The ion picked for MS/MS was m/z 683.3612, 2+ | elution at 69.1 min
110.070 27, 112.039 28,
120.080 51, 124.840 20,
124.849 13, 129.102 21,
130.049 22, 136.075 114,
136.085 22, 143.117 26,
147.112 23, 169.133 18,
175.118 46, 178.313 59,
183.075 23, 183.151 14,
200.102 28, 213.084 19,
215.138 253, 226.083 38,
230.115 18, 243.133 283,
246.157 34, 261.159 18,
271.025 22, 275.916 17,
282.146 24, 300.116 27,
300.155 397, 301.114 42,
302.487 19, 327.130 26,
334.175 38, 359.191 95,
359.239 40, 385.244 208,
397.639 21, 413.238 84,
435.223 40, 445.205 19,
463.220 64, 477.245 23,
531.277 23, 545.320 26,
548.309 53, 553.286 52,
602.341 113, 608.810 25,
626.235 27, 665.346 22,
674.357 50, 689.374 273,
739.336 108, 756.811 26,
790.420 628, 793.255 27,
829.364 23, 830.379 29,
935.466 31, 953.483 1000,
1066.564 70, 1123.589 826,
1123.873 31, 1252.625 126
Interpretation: IEGLYTSGWLAR
Reliability: 99%
Not ruled out: none in contention
Modified residues: none | Monoisotopic mass: 1364.7089 Da | Precursor error: -0.7 ppm | Intensity explained: 80% | Cleavages seen: 11 of 11 | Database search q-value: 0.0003 | Neutral mass: 1364.708 Da | Residues the ladder does not order: none
Interpreted peaks: 136.075: immonium Y; 175.118: y1; 215.138: a2; 243.133: b2; 246.157: y2; 282.146: b3-H2O; 300.155: b3; 334.175: internal GLY; 359.239: y3; 385.244: a4; 413.238: b4; 435.223: internal GLYT; 463.220: internal EGLY; 477.245: y8 2+; 545.320: y4; 602.341: y5; 674.357: parent-H2O 2+; 689.374: y6; 790.420: y7; 935.466: y8-H2O; 953.483: y8; 1066.564: y9; 1123.589: y10; 1252.625: y11

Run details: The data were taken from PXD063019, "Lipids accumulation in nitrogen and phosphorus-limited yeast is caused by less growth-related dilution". Species listed for the study: Yarrowia lipolytica and Rhodotorula toruloides. Sample conditions: strain: IFO0880; material: cells; method: label-free data-dependent acquisition, Orbitrap Fusion Lumos. Cleavage enzyme: trypsin. The fragments were produced by HCD.